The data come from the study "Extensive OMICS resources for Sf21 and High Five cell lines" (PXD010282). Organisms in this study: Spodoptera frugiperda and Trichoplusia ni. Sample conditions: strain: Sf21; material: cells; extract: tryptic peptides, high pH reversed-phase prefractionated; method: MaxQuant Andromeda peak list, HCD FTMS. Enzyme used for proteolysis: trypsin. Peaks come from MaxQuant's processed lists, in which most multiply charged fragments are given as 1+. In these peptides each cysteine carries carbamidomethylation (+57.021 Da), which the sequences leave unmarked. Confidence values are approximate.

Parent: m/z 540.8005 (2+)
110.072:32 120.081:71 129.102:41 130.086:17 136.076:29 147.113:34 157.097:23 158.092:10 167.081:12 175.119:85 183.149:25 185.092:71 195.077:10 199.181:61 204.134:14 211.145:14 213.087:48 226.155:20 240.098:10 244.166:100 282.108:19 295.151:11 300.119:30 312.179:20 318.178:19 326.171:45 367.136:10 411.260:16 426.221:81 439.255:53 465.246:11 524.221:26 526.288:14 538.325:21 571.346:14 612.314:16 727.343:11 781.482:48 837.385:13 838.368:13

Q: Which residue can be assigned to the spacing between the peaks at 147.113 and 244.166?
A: The spacing of 97.053 matches proline (P), whose residue mass is 97.053.

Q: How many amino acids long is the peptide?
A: 10 residues in total.

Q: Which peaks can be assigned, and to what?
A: 244.17 -> y2, 185.09 -> a2, 439.26 -> int(PIDL), 781.48 -> y7, 213.09 -> b2, 326.17 -> int(PID), 129.10 -> y1-H2O, 147.11 -> y1, 300.12 -> b3, 538.33 -> int(PIDLV), 226.16 -> y2-H2O, 282.11 -> b3-H2O, 130.09 -> y1-NH3, 571.35 -> y5, 195.08 -> b2-H2O

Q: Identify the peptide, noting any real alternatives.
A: DPSPIDLVPK, confident

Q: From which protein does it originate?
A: SFRICE_000883 (SFRICE_000883, A0A2H1VUY0, Spodoptera frugiperda), residues 615 to 624; number of other genes with the same peptide: 1.

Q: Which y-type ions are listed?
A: y1, y2, y5 and y7.